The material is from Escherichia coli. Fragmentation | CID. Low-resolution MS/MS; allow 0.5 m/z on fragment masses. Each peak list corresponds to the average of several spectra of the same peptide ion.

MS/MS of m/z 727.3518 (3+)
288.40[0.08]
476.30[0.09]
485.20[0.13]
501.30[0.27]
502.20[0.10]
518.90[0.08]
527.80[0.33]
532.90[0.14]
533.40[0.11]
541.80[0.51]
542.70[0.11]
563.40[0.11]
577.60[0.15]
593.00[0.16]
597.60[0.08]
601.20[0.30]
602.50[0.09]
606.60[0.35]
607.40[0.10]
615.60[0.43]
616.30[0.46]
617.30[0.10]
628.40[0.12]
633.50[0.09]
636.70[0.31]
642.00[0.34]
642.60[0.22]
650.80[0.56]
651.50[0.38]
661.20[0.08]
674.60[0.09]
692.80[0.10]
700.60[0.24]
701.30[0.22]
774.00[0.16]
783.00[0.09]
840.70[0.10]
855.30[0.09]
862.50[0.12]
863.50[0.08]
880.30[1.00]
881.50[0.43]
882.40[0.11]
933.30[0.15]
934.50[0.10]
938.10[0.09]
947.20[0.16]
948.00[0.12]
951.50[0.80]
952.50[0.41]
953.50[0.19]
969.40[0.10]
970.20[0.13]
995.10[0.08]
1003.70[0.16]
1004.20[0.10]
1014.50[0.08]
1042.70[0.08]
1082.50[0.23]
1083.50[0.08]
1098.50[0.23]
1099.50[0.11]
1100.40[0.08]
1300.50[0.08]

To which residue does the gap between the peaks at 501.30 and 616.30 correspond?
Measured gap 115.00 versus residue mass 115.03: a match to aspartate (D).

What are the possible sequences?
PGSPYHDTNLFAYTDNVLR
Certainty: 0.99

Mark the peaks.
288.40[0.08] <n/a>
476.30[0.09] <b9-H2O++ or y8++>
485.20[0.13] <b9++>
501.30[0.27] <y4>
502.20[0.10] <n/a>
518.90[0.08] <n/a>
527.80[0.33] <n/a>
532.90[0.14] <b10-H2O++>
533.40[0.11] <n/a>
541.80[0.51] <b10++>
542.70[0.11] <n/a>
563.40[0.11] <n/a>
577.60[0.15] <n/a>
593.00[0.16] <n/a>
597.60[0.08] <n/a>
601.20[0.30] <n/a>
602.50[0.09] <n/a>
606.60[0.35] <y10++>
607.40[0.10] <n/a>
615.60[0.43] <b11++>
616.30[0.46] <y5>
617.30[0.10] <y5 isotope>
628.40[0.12] <n/a>
633.50[0.09] <n/a>
636.70[0.31] <n/a>
642.00[0.34] <b12-H2O++>
642.60[0.22] <n/a>
650.80[0.56] <b12++>
651.50[0.38] <n/a>
661.20[0.08] <n/a>
674.60[0.09] <n/a>
692.80[0.10] <n/a>
700.60[0.24] <n/a>
701.30[0.22] <n/a>
774.00[0.16] <b14-H2O++>
783.00[0.09] <b14++>
840.70[0.10] <n/a>
855.30[0.09] <b8>
862.50[0.12] <n/a>
863.50[0.08] <n/a>
880.30[1.00] <y7>
881.50[0.43] <n/a>
882.40[0.11] <n/a>
933.30[0.15] <n/a>
934.50[0.10] <n/a>
938.10[0.09] <b17-H2O++>
947.20[0.16] <b17++>
948.00[0.12] <n/a>
951.50[0.80] <y8>
952.50[0.41] <y8 isotope>
953.50[0.19] <n/a>
969.40[0.10] <b9>
970.20[0.13] <y16++>
995.10[0.08] <n/a>
1003.70[0.16] <b18++>
1004.20[0.10] <n/a>
1014.50[0.08] <n/a>
1042.70[0.08] <n/a>
1082.50[0.23] <b10>
1083.50[0.08] <b10 isotope>
1098.50[0.23] <y9>
1099.50[0.11] <y9 isotope>
1100.40[0.08] <n/a>
1300.50[0.08] <b12>

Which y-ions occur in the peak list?
y4, y5, y7, y8, y9, y10 and y16.

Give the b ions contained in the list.
b8, b9, b10, b11, b12, b14, b17 and b18.

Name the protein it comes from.
Glycogen synthase (glgA, P0A6U8), residues 91 to 109.

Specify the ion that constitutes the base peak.
The peak at m/z 880.30 is assigned to y7, which represents the last 7 residues (YTDNVLR), charge 1+.